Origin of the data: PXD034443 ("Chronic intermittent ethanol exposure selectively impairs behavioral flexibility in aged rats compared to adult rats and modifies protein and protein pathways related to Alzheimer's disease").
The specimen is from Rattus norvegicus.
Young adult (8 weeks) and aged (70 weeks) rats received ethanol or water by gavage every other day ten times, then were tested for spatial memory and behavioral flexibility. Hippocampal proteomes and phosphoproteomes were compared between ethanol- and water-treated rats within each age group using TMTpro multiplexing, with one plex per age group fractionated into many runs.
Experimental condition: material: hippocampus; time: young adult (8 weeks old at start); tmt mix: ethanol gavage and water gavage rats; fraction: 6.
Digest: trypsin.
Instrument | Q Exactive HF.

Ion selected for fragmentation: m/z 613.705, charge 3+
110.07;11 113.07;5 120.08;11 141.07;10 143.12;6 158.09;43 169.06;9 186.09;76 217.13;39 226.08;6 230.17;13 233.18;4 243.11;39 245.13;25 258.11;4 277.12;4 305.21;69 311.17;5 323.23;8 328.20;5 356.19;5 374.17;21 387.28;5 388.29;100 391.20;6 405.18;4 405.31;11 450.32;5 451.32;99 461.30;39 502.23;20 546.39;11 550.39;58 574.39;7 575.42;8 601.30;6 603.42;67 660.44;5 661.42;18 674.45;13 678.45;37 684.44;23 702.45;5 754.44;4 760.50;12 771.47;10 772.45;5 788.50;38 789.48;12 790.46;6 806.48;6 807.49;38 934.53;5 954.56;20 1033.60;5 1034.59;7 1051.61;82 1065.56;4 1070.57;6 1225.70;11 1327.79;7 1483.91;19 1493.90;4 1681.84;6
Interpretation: NAGLK[TMTpro]PFEQVK[TMTpro] (0.99)
Formula: C72[13C]14H141N17[15N]4O22
Calculated mass: 1838.0911 Da
Intensity explained: 75%
Bonds covered: 9 of 10
From protein: Long-chain-fatty-acid--CoA ligase 1 (Acsl1, P18163)
Species: Rattus norvegicus
Measured neutral mass: 1838.093 Da
Order not fixed by the main ion series: N1-A2
Matched peaks:
120.08  F immonium
158.09  a2
169.06  b2-NH3
186.09  b2
217.13  PF-CO internal
226.08  b3-NH3
243.11  b3
245.13  PF internal
258.11  EQ internal
277.12  FE internal
305.21  tag ion
328.20  a4
356.19  b4
374.17  PFE internal
405.18  FEQ internal
451.32  y1
502.23  PFEQ internal
546.39  LK[TMTpro] internal
550.39  y2
601.30  PFEQV internal
603.42  GLK[TMTpro] internal
660.44  y3-H2O
661.42  y3-NH3
674.45  AGLK[TMTpro] internal
678.45  y3
760.50  a5
771.47  b5-NH3
788.50  b5
789.48  y4-H2O
790.46  y4-NH3
806.48  K[TMTpro]PFE internal
807.49  y4
954.56  y5
1033.60  y6-H2O
1034.59  y6-NH3
1051.61  y6
1483.91  y7